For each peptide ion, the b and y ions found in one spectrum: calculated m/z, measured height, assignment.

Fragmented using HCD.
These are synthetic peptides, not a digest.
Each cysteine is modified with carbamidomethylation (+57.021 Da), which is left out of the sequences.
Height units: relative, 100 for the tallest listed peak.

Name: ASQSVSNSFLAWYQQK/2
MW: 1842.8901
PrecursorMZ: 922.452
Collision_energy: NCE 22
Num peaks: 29
147.113 5 y(1)
275.171 11 y(2)
287.135 7 b(3)
374.167 14 b(4)
403.230 22 y(3)
473.235 15 b(5)
560.267 6 b(6)
566.293 65 y(4)
674.310 4 b(7)
752.373 55 y(5)
761.342 8 b(8)
779.388 3 y(13)^2+
823.410 52 y(6)
843.418 13 y(14)^2+
886.934 3 y(15)^2+
908.411 5 b(9)
936.494 28 y(7)
1021.495 10 b(10)
1083.562 25 y(8)
1092.532 16 b(11)
1170.594 25 y(9)
1278.611 13 b(12)
1284.637 24 y(10)
1371.669 100 y(11)
1441.675 6 b(13)
1470.738 14 y(12)
1557.770 19 y(13)
1569.733 4 b(14)
1697.792 4 b(15)

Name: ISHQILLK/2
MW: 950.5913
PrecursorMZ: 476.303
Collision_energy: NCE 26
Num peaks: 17
147.113 26 y(1)
201.123 10 b(2)
260.197 14 y(2)
290.166 1 b(5)^2+
338.182 6 b(3)
346.708 1 b(6)^2+
373.281 6 y(3)
376.245 100 y(6)^2+
419.761 94 y(7)^2+
466.241 11 b(4)
486.365 7 y(4)
579.325 19 b(5)
614.424 20 y(5)
692.409 26 b(6)
751.482 24 y(6)
805.493 9 b(7)
838.515 23 y(7)

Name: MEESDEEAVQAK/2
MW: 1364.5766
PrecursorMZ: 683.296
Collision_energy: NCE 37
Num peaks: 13
147.113 29 y(1)
218.150 32 y(2)
261.090 100 b(2)
346.208 62 y(3)
390.133 18 b(3)
445.277 40 y(4)
516.314 48 y(5)
645.357 21 y(6)
774.399 27 y(7)
889.426 22 y(8)
976.458 46 y(9)
1105.501 35 y(10)
1234.543 7 y(11)

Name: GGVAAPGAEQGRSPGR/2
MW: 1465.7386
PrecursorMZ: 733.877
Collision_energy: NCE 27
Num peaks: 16
175.119 36 y(1)
214.119 47 b(3)
285.156 74 b(4)
329.193 41 y(3)
356.193 70 b(5)
416.225 44 y(4)
526.268 19 b(12)^2+
556.284 100 y(11)^2+
591.802 42 y(12)^2+
627.321 31 y(13)^2+
710.347 35 b(9)
757.406 52 y(7)
1051.528 50 b(12)
1111.560 89 y(11)
1138.560 36 b(13)
1292.634 19 b(15)

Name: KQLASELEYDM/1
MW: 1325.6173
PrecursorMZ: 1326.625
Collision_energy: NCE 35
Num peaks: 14
150.058 4 y(1)
257.161 41 b(2)
265.085 10 y(2)
370.245 69 b(3)
428.149 10 y(3)
441.282 87 b(4)
528.314 46 b(5)
557.191 4 y(4)
657.357 100 b(6)
670.275 4 y(5)
770.441 87 b(7)
899.483 88 b(8)
1062.547 34 b(9)
1177.573 41 b(10)

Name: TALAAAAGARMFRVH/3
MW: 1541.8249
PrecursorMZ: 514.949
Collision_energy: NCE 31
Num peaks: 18
156.077 7 y(1)
173.092 32 b(2)
255.145 1 y(2)
286.176 11 b(3)
357.213 2 b(4)
411.246 1 y(3)
423.232 1 y(6)^2+
428.250 1 b(5)
458.750 1 y(7)^2+
487.261 3 y(8)^2+
499.287 1 b(6)
522.780 7 y(9)^2+
558.298 18 y(10)^2+
593.817 57 y(11)^2+
629.335 100 y(12)^2+
685.877 90 y(13)^2+
689.355 1 y(5)
721.396 10 y(14)^2+

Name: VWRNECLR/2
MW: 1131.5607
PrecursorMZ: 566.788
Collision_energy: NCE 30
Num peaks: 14
175.119 94 y(1)
286.155 33 b(2)
288.203 11 y(2)
423.190 14 b(6)^2+
424.214 32 y(6)^2+
442.256 25 b(3)
448.234 52 y(3)
517.253 18 y(7)^2+
556.299 6 b(4)
577.276 18 y(4)
685.342 42 b(5)
691.319 100 y(5)
845.372 42 b(6)
958.456 46 b(7)

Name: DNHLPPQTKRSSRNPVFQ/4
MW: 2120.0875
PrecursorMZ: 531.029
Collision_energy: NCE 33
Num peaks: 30
147.076 99 y(1)
184.072 1 b(3)^2+
230.077 4 b(2)
289.140 5 b(5)^2+
294.145 34 y(2)
337.666 2 b(6)^2+
367.136 100 b(3)
452.220 11 b(8)^2+
480.220 51 b(4)
483.264 2 y(12)^3+
490.266 2 y(4)
506.603 1 b(13)^3+
515.615 2 y(13)^3+
544.617 10 b(14)^3+
545.791 1 y(9)^2+
547.966 14 y(14)^3+
576.968 6 b(15)^3+
585.660 1 y(15)^3+
594.318 2 b(10)^2+
604.309 21 y(5)
609.839 2 y(10)^2+
609.991 59 b(16)^3+
631.346 3 y(16)^3+
659.013 33 b(17)^3+
660.363 15 y(11)^2+
724.392 6 y(12)^2+
760.410 1 y(6)
772.918 12 y(13)^2+
821.445 5 y(14)^2+
914.482 2 b(16)^2+

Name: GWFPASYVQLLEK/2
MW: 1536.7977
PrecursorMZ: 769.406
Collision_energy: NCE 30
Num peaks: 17
147.113 4 y(1)
244.108 100 b(2)
276.155 5 y(2)
389.239 5 y(3)
391.176 9 b(3)
488.229 2 b(4)
502.324 5 y(4)
574.322 68 y(10)^2+
630.382 9 y(5)
646.298 5 b(6)
647.856 31 y(11)^2+
729.451 10 y(6)
892.514 11 y(7)
979.546 29 y(8)
1050.583 21 y(9)
1147.636 99 y(10)
1294.704 9 y(11)

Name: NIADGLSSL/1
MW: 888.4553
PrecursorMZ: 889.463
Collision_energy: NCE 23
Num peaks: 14
219.134 2 y(2)
228.134 13 b(2)
299.171 8 b(3)
306.166 9 y(3)
414.198 13 b(4)
419.250 3 y(4)
471.220 26 b(5)
476.271 11 y(5)
584.304 100 b(6)
591.298 30 y(6)
662.336 55 y(7)
671.336 56 b(7)
758.368 24 b(8)
775.420 3 y(8)

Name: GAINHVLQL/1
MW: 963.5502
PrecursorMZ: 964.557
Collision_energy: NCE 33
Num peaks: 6
242.150 6 b(3)
493.252 100 b(5)
592.320 91 b(6)
609.372 10 y(5)
705.404 30 b(7)
836.499 6 y(7)

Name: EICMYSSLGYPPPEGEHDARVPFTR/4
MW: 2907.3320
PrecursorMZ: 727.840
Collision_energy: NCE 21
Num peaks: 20
175.119 2 y(1)
243.134 2 b(2)
423.751 4 y(7)^2+
536.602 5 y(14)^3+
568.953 100 y(15)^3+
623.308 7 y(16)^3+
642.315 3 y(17)^3+
680.010 3 y(18)^3+
707.347 2 y(12)^2+
709.020 6 y(19)^3+
738.031 2 y(20)^3+
755.873 6 y(13)^2+
804.400 22 y(14)^2+
836.065 8 y(22)^3+
852.926 75 y(15)^2+
889.409 5 y(23)^3+
934.458 4 y(16)^2+
962.969 7 y(17)^2+
1041.438 13 b(9)
1204.501 5 b(10)

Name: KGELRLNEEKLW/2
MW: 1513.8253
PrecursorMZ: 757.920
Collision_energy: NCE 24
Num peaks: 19
205.097 4 y(1)
315.166 2 b(3)
318.181 8 y(2)
446.276 3 y(3)
535.285 4 b(9)^2+
575.319 3 y(4)
584.352 1 b(5)
599.333 47 b(10)^2+
600.840 1 y(9)^2+
655.875 100 b(11)^2+
693.872 4 y(11)^2+
697.436 1 b(6)
811.478 1 b(7)
940.521 3 b(8)
1069.564 6 b(9)
1087.589 1 y(8)
1197.659 6 b(10)
1200.674 1 y(9)
1386.738 1 y(11)

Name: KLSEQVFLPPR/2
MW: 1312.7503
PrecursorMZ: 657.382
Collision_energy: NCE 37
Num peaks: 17
175.119 22 y(1)
242.186 11 b(2)
272.172 9 y(2)
329.218 3 b(3)
369.224 69 y(3)
482.309 18 y(4)
586.320 3 b(5)
629.377 46 y(5)
685.388 4 b(6)
728.445 31 y(6)
832.456 2 b(7)
856.504 34 y(7)
945.540 3 b(8)
985.547 19 y(8)
1042.593 1 b(9)
1072.579 100 y(9)
1185.663 39 y(10)